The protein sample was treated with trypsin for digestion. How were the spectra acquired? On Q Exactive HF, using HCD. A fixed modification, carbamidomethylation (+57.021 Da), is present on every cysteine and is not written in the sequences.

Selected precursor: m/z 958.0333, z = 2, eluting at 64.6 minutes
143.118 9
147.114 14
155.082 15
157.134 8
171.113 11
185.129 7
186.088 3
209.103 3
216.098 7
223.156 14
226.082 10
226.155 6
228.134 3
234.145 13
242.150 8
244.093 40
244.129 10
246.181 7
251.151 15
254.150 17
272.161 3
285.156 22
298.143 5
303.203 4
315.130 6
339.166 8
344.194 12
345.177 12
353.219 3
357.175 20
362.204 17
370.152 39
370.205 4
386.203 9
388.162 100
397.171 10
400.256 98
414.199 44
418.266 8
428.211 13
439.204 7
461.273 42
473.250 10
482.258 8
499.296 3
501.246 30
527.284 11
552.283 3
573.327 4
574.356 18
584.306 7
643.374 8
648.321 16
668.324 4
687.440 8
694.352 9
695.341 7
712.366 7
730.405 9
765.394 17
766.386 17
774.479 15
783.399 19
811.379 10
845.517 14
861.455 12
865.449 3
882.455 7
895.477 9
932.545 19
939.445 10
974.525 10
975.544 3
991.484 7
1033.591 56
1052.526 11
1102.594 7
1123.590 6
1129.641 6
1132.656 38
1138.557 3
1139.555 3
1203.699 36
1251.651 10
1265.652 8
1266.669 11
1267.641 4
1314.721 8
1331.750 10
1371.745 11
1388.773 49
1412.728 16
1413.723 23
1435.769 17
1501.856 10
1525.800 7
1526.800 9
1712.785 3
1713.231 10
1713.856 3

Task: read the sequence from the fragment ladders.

The 2+ precursor ion, m/z 958.0333, has neutral mass 1914.052 Da.

y ladder, starting at 19.018 for water plus a proton, read from the C-terminus:
y1 147.114: +128.096 = K
y2 234.145: +87.031 = S
y3 362.204: +128.059 = Q
y4 461.273: +99.069 = V
y5 574.356: +113.083 = L/I
y6 687.440: +113.084 = L/I
y7 774.479: +87.039 = S
y8 845.517: +71.038 = A
y9 932.545: +87.028 = S
y10 1033.591: +101.046 = T
y11 1132.656: +99.065 = V
y12 1203.699: +71.043 = A
y13 1331.750: +128.051 = Q
y14 1388.773: +57.023 = G
y15 1501.856: +113.083 = L/I
The whole peptide (MH+) lies 413.20 above the last y ion, matching an unread stretch

b ions read from the N-terminal end; the starting point is a proton (1.007):
b2 171.113: +170.106 = a gap that may be A + V, or G + L/I (this step gives no order)
b3 285.156: +114.043 = N
b4 414.199: +129.043 = E
b5 527.284: +113.085 = L/I
b6 584.306: +57.022 = G
b7 712.366: +128.060 = Q
b8 783.399: +71.033 = A
b9 882.455: +99.056 = V

Putting the steps together: <gap 170.106>NELGQAVTSASLLVQSK. This is not a full sequence. I and L are not distinguished.

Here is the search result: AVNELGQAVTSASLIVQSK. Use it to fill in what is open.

Gap 170.106 -> AV (170.106)
Peptide mass: 1914.042 Da (calculated).

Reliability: 99%
Peak labels: 143.12 [a2], 147.11 [y1], 171.11 [b2], 186.09 [int(GQ)], 216.10 [int(QS)], 226.08 [int(NE-18)], 228.13 [int(VQ)], 234.15 [y2], 244.09 [int(NE)], 254.15 [int(AVT-18)], 272.16 [int(AVT)], 285.16 [b3], 339.17 [int(NEL-18)], 344.19 [y3-18], 345.18 [y3-17], 357.18 [int(NEL)], 362.20 [y3], 386.20 [a4], 397.17 [b4-17], 414.20 [b4], 428.21 [int(ELGQ)], 461.27 [y4], 527.28 [b5], 574.36 [y5], 584.31 [b6], 687.44 [y6], 694.35 [b7-18], 695.34 [b7-17], 712.37 [b7], 765.39 [b8-18], 766.39 [b8-17], 774.48 [y7], 783.40 [b8], 845.52 [y8], 865.45 [b9-17], 882.46 [b9], 932.55 [y9], 1033.59 [y10], 1052.53 [b11-18], 1123.59 [b12-18], 1132.66 [y11], 1203.70 [y12], 1314.72 [y13-17], 1331.75 [y13], 1371.75 [y14-17], 1388.77 [y14], 1501.86 [y15]
Likely also present: SYHIFYQIMSGSVPGVK (2+), giving 246.18 [y2], 303.20 [y3], 388.16 [b3], 400.26 [y4], 501.25 [b4], 643.37 [y7], 730.41 [y8], 811.38 [b6], 861.46 [y9], 1102.59 [y11], 1265.65 [y12], 1412.73 [y13], 1525.80 [y14]